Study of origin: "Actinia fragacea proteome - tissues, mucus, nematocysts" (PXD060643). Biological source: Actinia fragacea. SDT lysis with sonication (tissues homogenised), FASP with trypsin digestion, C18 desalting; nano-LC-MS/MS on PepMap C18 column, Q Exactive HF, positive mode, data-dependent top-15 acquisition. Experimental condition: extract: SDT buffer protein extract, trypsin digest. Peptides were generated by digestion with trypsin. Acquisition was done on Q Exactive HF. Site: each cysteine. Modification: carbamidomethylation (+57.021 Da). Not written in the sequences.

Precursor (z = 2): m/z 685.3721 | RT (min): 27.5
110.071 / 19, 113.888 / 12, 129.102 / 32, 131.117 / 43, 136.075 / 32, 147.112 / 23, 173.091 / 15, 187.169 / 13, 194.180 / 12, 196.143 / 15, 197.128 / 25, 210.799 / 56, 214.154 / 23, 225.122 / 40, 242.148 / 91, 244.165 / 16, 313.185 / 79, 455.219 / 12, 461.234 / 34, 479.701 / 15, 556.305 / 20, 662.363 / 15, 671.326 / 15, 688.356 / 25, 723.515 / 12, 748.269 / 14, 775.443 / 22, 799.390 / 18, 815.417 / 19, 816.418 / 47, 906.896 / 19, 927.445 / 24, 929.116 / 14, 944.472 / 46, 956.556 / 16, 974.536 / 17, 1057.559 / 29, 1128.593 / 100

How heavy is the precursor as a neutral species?
1368.730 Da, i.e. (m/z − 1.00728) × 2.

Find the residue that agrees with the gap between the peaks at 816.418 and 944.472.
Taking the difference yields 128.054, in agreement with glutamine (Q), residue mass 128.059.

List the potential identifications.
1) IQALQQNLGQEK	very strong, 99%

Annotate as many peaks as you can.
{"y1": 147.112, "y4": 461.234, "y6": 688.356, "y7": 816.418, "y8": 944.472, "y9": 1057.559, "y10": 1128.593, "b2": 242.148, "b3": 313.185, "y1-H2O": 129.102, "y5-H2O": 556.305, "y6-NH3": 671.326, "y7-NH3": 799.390, "y8-NH3": 927.445, "b2-NH3": 225.122, "a2": 214.154}

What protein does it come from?
Protein CASC4-like isoform X1 (LOC116302212, A0A6P8IKI6, Actinia tenebrosa), residues 102 to 113.

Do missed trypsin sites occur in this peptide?
The peptide contains none.